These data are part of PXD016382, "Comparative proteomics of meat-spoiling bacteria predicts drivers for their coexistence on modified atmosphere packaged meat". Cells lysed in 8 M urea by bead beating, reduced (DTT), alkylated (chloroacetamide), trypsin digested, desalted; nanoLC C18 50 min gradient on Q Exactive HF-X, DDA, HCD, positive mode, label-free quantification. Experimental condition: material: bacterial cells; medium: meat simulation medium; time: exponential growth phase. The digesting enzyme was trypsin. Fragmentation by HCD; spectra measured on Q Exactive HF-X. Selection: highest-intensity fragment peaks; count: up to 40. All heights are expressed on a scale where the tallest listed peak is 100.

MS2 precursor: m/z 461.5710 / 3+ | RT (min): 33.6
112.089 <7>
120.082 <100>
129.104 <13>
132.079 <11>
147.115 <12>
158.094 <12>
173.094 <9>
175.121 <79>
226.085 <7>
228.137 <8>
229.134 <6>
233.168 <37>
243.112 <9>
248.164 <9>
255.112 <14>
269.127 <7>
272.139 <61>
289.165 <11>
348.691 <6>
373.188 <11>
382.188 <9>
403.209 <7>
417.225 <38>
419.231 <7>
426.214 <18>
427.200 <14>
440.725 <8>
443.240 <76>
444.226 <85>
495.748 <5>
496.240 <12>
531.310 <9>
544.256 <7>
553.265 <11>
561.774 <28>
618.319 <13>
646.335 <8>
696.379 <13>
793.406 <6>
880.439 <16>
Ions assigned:
175.12  y1
289.17  y2
403.21  y3
531.31  y4
646.34  y5
793.41  y6
880.44  y7
440.73  y7 2+
561.77  y9 2+
618.32  y10 2+
158.09  y1-NH3
272.14  y2-NH3
495.75  y8-H2O 2+
496.24  y8-NH3 2+
553.27  y9-NH3 2+
233.17  a2
228.14  int. LN
243.11  int. NQ
112.09  imm. R-NH3
120.08  imm. F
Proposed peptide: FLNQSFDKNNR
Confidence: firm, 99%
Mods: none | Precursor mass error: +12.5 ppm | Share of listed intensity explained: 55% | Bond coverage: 9 of 10 | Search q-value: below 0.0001